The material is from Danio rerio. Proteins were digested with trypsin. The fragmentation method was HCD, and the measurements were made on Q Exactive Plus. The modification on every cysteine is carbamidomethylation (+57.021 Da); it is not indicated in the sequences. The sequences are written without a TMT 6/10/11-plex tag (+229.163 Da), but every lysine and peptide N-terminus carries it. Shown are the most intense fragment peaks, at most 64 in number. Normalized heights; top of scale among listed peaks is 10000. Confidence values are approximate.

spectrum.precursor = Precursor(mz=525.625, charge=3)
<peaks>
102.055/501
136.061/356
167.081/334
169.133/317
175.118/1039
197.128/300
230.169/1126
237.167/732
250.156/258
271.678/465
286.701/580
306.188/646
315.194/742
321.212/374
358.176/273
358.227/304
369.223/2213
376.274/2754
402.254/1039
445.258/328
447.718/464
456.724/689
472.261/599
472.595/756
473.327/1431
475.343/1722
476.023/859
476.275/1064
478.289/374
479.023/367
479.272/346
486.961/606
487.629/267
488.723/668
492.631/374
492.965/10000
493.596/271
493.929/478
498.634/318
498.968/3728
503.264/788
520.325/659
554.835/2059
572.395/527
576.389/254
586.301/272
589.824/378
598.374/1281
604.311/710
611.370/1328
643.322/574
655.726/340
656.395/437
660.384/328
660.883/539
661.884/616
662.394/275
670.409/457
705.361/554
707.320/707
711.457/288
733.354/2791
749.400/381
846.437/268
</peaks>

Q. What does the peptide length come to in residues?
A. 12 amino acid residues.

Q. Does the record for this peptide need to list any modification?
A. Yes. What should be reported: phosphorylation on S9.

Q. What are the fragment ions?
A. y1 at 175.12, tag ion at 230.17, y3 at 369.22, b2 at 402.25, p-H3PO4^3 at 492.97, b8^2 at 520.33, b9-H3PO4^2 at 554.84, b4 at 598.37, b5 at 711.46

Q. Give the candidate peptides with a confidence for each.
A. TAPVITARS(+79.97)PPR (confidence 98%)

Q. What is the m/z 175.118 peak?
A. The ion at m/z 175.118 is y1, corresponding to the last residue (R), charge 1+.

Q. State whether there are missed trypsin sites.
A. 1, located after R8.

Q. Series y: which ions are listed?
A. y1 and y3.

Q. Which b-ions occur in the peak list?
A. b2, b4, b5 and b8.